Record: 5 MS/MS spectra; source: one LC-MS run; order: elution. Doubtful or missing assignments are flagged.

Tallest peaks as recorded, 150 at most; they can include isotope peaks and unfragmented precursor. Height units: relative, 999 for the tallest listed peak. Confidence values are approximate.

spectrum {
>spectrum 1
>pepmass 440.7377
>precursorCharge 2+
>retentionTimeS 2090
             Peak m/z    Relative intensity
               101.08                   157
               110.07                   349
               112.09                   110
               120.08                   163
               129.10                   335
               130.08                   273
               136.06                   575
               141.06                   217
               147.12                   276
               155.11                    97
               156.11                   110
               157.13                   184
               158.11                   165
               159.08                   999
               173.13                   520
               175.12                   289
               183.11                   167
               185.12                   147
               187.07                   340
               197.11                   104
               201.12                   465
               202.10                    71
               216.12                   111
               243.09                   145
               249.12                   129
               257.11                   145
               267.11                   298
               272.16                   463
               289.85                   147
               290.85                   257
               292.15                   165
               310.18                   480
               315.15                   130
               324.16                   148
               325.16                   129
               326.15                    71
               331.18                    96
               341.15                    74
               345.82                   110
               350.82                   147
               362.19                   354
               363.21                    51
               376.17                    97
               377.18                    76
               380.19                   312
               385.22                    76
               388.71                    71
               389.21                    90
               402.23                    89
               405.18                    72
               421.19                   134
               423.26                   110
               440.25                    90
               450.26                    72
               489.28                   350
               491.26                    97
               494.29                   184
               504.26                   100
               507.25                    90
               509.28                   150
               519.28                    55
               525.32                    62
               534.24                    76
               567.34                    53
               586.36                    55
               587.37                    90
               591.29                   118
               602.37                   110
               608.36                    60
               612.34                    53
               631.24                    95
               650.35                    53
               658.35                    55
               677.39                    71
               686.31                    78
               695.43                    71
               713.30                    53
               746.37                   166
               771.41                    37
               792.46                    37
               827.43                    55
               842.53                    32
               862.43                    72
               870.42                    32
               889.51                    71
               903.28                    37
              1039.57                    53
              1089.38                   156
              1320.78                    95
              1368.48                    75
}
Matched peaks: no ion series assigned
Candidates: unidentified

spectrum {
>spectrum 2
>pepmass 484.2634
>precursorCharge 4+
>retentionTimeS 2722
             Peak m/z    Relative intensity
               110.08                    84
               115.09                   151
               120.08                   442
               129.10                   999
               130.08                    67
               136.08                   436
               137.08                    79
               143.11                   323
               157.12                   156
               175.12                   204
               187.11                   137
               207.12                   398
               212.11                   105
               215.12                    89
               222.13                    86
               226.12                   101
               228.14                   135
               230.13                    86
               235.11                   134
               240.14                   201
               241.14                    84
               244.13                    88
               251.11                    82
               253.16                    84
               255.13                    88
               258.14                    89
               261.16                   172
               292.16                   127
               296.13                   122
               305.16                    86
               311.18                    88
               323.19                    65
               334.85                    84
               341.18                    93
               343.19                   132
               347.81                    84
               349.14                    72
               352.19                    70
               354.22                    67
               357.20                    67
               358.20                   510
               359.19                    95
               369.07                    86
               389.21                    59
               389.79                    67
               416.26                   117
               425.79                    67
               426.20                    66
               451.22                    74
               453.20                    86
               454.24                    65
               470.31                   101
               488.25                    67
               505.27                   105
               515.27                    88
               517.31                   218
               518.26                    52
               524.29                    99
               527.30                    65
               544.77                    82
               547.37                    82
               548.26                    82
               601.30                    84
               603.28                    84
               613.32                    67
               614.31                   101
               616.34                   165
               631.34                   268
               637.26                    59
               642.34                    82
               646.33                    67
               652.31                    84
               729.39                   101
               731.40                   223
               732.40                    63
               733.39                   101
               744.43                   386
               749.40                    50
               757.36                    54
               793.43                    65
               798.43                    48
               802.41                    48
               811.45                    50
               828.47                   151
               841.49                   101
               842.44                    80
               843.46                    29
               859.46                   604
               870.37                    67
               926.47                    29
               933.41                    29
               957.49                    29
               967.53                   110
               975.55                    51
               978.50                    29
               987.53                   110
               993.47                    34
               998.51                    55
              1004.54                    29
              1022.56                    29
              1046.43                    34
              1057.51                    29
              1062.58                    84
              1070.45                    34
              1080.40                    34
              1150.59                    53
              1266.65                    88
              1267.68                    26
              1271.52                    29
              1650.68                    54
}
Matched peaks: no ion series assigned
Candidates: none found

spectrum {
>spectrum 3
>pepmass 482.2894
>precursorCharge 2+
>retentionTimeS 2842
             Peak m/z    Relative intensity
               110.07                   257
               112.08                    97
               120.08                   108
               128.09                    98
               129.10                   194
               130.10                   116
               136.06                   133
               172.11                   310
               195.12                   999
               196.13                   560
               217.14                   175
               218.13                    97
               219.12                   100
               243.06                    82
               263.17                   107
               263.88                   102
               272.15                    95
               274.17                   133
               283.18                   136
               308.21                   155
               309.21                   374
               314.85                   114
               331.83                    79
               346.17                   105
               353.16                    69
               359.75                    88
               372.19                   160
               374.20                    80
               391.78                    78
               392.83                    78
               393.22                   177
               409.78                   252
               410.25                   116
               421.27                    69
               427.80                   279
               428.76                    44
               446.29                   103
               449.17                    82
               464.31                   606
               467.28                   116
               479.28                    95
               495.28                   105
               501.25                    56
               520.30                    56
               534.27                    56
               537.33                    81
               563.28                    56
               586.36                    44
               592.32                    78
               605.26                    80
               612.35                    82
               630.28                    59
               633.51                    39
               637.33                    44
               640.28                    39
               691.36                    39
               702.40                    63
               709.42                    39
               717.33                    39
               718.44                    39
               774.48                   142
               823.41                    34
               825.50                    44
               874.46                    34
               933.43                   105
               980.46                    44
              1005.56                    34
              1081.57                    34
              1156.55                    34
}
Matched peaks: no ion series assigned
Candidates: unidentified

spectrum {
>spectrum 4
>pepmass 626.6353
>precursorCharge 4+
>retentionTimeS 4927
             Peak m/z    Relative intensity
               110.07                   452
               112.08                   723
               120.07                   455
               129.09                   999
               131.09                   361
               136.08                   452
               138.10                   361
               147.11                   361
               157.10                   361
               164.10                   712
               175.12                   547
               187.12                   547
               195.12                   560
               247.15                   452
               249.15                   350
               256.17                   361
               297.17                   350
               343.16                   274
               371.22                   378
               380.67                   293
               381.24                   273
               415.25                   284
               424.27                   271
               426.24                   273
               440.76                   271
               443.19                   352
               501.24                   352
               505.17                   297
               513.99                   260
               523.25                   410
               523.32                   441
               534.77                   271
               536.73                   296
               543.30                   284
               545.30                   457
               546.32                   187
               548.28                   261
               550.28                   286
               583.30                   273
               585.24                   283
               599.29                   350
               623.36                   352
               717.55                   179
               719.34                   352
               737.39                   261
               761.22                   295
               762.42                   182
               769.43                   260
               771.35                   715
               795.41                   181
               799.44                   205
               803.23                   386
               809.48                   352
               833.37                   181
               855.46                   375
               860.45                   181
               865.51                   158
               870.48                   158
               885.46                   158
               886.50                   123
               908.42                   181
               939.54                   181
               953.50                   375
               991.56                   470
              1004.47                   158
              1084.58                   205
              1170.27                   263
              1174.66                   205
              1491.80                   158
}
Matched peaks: no ion series assigned
Candidates: unknown

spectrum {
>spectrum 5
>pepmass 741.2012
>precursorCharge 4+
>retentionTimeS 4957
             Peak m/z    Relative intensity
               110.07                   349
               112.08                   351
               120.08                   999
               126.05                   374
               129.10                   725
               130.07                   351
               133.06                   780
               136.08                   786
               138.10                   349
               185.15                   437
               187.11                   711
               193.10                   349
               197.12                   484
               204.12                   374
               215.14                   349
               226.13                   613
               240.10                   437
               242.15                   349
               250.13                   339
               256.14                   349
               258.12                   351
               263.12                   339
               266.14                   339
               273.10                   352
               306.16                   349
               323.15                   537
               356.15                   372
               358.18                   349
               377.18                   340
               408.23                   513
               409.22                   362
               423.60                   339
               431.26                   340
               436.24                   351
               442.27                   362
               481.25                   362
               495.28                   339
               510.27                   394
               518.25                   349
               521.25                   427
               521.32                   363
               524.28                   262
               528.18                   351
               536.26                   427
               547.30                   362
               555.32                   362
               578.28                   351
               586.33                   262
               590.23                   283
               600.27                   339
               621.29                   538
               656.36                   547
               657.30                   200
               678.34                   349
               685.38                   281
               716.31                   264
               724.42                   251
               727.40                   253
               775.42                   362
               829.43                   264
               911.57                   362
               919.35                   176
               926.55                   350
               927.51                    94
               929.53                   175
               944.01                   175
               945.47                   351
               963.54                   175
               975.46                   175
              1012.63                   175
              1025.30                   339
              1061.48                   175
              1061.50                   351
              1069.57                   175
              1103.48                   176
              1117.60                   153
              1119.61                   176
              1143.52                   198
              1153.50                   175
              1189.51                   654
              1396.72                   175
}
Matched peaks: no ion series assigned
Candidates: no peptide assigned

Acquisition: The sample under study is from Corynebacterium glutamicum ATCC 13032. Cells disrupted by bead beating; soluble proteins digested in solution with trypsin; ultrafiltered through a 10 kDa filter; nanoLC-MS/MS shotgun (DDA) and SWATH-MS on a TripleTOF 6600. Experimental condition: strain: ATCC 13032; genotype: wild type; material: cells; medium: glucose minimal medium; time: late exponential phase; treatment: regular iron; dose: 36 µM iron. Proteins were proteolysed with trypsin. Instrument: TripleTOF 6600.